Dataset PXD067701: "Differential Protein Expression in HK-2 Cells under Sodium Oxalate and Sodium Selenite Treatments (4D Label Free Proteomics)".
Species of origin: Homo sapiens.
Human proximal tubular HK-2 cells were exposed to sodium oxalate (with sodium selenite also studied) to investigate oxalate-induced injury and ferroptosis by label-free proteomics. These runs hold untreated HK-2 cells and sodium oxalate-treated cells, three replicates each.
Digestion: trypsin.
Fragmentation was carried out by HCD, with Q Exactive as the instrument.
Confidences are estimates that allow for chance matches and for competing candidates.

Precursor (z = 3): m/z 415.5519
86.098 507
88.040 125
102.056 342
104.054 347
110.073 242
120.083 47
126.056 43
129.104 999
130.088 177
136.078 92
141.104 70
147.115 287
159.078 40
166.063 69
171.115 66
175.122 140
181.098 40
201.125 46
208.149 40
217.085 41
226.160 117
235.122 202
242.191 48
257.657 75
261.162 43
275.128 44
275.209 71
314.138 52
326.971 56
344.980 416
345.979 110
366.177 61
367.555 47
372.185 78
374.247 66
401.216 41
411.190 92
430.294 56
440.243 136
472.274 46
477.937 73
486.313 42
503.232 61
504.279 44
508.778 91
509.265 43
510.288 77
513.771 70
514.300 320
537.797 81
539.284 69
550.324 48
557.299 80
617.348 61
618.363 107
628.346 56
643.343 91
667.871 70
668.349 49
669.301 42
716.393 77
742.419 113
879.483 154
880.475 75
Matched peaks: {"y_1": 175.12, "y_4": 514.30, "y_4²⁺": 257.66, "y_5": 643.34, "y_6": 742.42, "y_7": 879.48, "y_7²⁺": 440.24, "y_8²⁺": 508.78, "y_9²⁺": 557.30, "b_4": 503.23, "b_6²⁺": 366.18, "internal-PHH": 372.19, "immonium L/I": 86.10, "immonium E": 102.06, "immonium M": 104.05, "immonium H": 110.07}
Top hit: MPHHVEPLER 99%
Calculated mass: 1243.6132 Da
Precursor mass error: +16.6 ppm
Matched intensity: 37%
Bond coverage: 7 of 9
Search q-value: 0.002
Source protein: Serpin H1 (SERPINH1, P50454)
Location: 271-280
Taxon: Homo sapiens
Order not fixed by the main ion series: P7-E9